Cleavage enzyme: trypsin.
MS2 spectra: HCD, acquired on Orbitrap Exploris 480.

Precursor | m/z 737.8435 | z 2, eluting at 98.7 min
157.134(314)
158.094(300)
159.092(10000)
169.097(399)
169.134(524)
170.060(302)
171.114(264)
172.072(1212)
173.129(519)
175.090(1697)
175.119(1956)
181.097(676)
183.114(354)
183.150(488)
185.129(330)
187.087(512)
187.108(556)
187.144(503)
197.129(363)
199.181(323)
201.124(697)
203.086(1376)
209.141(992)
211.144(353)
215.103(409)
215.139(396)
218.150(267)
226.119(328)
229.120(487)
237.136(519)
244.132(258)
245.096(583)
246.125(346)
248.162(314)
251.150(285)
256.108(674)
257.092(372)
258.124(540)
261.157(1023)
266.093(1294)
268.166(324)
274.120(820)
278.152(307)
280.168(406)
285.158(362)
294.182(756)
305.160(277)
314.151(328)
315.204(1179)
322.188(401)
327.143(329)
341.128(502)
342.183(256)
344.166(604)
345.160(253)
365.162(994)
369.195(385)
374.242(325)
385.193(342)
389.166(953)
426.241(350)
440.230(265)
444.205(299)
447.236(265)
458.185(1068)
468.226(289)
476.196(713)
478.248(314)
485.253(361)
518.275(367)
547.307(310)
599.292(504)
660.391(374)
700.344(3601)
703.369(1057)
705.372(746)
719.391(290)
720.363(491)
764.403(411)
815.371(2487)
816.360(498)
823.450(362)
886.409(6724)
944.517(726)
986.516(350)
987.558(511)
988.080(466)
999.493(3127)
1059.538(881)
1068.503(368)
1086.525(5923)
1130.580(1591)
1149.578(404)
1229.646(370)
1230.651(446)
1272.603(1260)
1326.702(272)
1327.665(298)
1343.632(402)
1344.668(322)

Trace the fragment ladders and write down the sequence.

The precursor at m/z 737.8435, charge 2+, has a neutral mass of 1473.672 Da.

The y ions, taken from the C-terminus, build up from water plus a proton (19.018):
y1 175.119: +156.101 = R
y2 322.188: +147.069 = F
y3 485.253: +163.065 = Y
y4 599.292: +114.039 = N
y5 700.344: +101.052 = T
y6 815.371: +115.027 = D
y7 886.409: +71.038 = A
y8 999.493: +113.084 = L/I
y9 1086.525: +87.032 = S
y10 1272.603: +186.078 = W
y11 1343.632: +71.029 = A
From the last y ion up to MH+: 131.05 = M

b series, read from the N-terminus, starting from a proton (1.007):
b2 203.086: +202.079 = possibly A + M, or D + S, or T + T (order not shown)
b3 389.166: +186.080 = W
b4 476.196: +87.030 = S

MAWSIADTNYFR matches; calculated mass 1473.671 Da. These steps cannot tell L from I.

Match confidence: 0.99
Marked peaks: 157.134 internal IA-28, 158.094 y1-17, 159.092 immonium W, 173.129 internal SI-28, 175.090 a2, 175.119 y1, 183.114 internal SI-18, 185.129 internal IA, 201.124 internal SI, 203.086 b2, 246.125 internal WS-28, 256.108 internal WS-18, 258.124 internal AW, 274.120 internal WS, 305.160 y2-17, 322.188 y2, 389.166 b3, 458.185 b4-18, 468.226 y3-17, 476.196 b4, 485.253 y3, 599.292 y4, 700.344 y5, 815.371 y6, 886.409 y7, 999.493 y8, 1086.525 y9, 1272.603 y10, 1343.632 y11
Probable co-eluting peptide: M[Oxidation]PVADQIGWVWR/2 at m/z 737.37, with 245.096 b2, 344.166 b3, 703.369 y5, 944.517 y7, 1059.538 y8, 1130.580 y9, 1229.646 y10, 1326.702 y11